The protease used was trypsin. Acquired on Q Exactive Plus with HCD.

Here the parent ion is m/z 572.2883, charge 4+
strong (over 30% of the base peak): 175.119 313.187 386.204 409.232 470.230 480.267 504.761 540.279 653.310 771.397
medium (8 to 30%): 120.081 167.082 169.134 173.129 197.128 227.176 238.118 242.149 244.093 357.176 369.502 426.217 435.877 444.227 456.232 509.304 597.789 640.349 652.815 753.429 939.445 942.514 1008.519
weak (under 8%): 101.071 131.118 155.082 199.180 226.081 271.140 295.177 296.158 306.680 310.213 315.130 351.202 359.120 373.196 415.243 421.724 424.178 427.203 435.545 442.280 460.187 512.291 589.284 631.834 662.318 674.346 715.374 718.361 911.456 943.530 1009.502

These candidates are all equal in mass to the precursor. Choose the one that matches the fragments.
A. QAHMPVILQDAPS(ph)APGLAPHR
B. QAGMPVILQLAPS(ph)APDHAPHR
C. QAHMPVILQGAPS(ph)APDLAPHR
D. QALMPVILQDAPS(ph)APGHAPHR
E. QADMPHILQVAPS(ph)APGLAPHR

Selected: D, QALMPVILQDAPS(ph)APGHAPHR.

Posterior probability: 98%
Assigned peaks: y1 at 175.119 | y3 at 409.232 | y4 at 480.267 | y6 at 674.346 | y7 at 771.397 | y7++ at 386.204 | y8++ at 421.724 | y10+++ at 369.502 | b3 at 313.187 | b4 at 444.227 | b6 at 640.349 | b7 at 753.429 | b18++ at 939.445 | y9-H3PO4 at 911.456 | y9-H3PO4++ at 456.232 | y10-H3PO4 at 1008.519 | y10-H3PO4++ at 504.761 | y11-H3PO4++ at 540.279 | y12-H3PO4++ at 597.789 | y14-H3PO4++ at 718.361 | b3-H2O at 295.177 | b3-NH3 at 296.158 | b4-H2O at 426.217 | b4-NH3 at 427.203 | a1 at 101.071 | internal PG at 155.082 | internal PV-CO at 169.134 | internal PV at 197.128 | internal IL-CO at 199.180 | internal IL at 227.176 | internal LQ at 242.149 | internal QD at 244.093 | internal PVI at 310.213 | internal QDA at 315.130 | internal LQD at 357.176